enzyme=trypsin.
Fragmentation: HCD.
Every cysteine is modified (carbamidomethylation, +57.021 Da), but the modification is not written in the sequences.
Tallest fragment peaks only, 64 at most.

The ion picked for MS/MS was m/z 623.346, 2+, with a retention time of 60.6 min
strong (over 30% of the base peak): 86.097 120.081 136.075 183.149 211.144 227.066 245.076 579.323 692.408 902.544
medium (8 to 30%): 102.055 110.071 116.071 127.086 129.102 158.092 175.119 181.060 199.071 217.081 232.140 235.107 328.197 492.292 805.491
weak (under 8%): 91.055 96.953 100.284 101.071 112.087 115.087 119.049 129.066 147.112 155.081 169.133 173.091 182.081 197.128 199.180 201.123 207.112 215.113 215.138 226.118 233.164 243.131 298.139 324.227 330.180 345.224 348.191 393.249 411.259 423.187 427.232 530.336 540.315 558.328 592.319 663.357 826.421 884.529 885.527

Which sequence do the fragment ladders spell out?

The precursor ion (m/z 623.346, charge 2+) has a neutral mass of 1244.677 Da.

y ions: C-terminus first, starting mass water plus a proton (19.018):
y1 175.119: +156.101 = R
y2 232.140: +57.021 = G
y3 345.224: +113.084 = L/I
y4 492.292: +147.068 = F
y5 579.323: +87.031 = S
y6 692.408: +113.085 = L/I
y7 805.491: +113.083 = L/I
y8 902.544: +97.053 = P
From the final y ion to the full peptide (MH+): 343.14 = a gap that this step does not resolve

Reading, N- to C-terminus: <343.14>PLLSFLGR (unresolved stretches are given as masses). Read L as L or I.

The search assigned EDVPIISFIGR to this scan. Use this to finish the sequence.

EDV accounts for the 343.14 gap (calc. 343.138).
The peptide's calculated mass is 1244.676 Da.

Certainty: 99%
Annotated peaks:
175.119	y1
232.140	y2
345.224	y3
492.292	y4
579.323	y5
692.408	y6
805.491	y7
902.544	y8
245.076	b2
158.092	y1-NH3
215.113	y2-NH3
328.197	y3-NH3
884.529	y8-H2O
227.066	b2-H2O
423.187	b4-H2O
102.055	a1
217.081	a2
169.133	int(VP-CO)
183.149	int(PI-CO)
197.128	int(VP)
201.123	int(IS)
207.112	int(SF-CO)
211.144	int(PI)
235.107	int(SF)
324.227	int(PII)
330.180	int(ISF-H2O)
348.191	int(ISF)
411.259	int(PIIS)
558.328	int(PIISF)
86.097	imm L/I
112.087	imm R-NH3
120.081	imm F